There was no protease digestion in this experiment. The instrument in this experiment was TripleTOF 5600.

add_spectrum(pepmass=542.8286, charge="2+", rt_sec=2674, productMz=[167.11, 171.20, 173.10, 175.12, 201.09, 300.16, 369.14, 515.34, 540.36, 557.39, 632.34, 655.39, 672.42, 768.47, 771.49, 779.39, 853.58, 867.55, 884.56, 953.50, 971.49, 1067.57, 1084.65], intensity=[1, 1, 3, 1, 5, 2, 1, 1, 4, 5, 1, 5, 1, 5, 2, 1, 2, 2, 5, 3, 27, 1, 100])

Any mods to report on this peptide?
The answer is no.

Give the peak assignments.
557.39	y4
672.42	y5 +D
884.56	y7 +VL
201.09	b2 +AE
300.16	b3 +V
540.36	y4-NH3
655.39	y5-NH3
768.47	y6-NH3
867.55	y7-NH3
1084.65	precursor

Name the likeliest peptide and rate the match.
  AEVLDLRRL: 0.99

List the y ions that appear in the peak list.
y4, y5 and y7.

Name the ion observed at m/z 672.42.
The m/z 672.42 peak is y5, meaning the last 5 residues (DLRRL), charge 1+.

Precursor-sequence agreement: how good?
Theoretical m/z = 542.8273, thus error = +2.4 ppm.

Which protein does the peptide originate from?
DNA-directed RNA polymerase I subunit RPA1 (POLR1A, O95602), residues 1592 to 1600.